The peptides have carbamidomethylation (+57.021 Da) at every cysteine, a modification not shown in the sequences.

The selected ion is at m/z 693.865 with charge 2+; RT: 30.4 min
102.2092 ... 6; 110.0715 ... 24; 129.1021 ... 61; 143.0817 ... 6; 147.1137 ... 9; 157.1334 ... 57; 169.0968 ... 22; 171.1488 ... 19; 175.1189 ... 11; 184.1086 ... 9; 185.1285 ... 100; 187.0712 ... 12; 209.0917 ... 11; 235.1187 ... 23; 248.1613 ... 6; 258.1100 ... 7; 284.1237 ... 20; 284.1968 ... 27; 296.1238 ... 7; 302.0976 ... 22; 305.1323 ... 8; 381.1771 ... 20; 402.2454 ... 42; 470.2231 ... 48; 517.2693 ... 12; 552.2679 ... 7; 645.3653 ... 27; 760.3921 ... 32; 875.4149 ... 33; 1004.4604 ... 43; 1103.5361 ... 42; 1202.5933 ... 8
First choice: ALVVEDDKDLNR (prob. 99%)
Chemical formula: C58H99N17O22; Precursor neutral mass: 1385.715 Da
Peak identities:
ion	m/z
y1	175.12
y3	402.25
y4	517.27
y5	645.37
y6	760.39
y7	875.41
y8	1004.46
y9	1103.54
y9++	552.27
y10	1202.59
b2	185.13
b3	284.20
a2	157.13

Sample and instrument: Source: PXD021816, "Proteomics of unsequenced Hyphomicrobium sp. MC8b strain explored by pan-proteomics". This sample is of Hyphomicrobium sp. MC8b origin. The sample: strain: MC8b; material: cells; medium: mineral minimal medium; time: exponential phase; genome: PRJEB40967. Cleavage enzyme: trypsin. Data acquired on Q Exactive HF.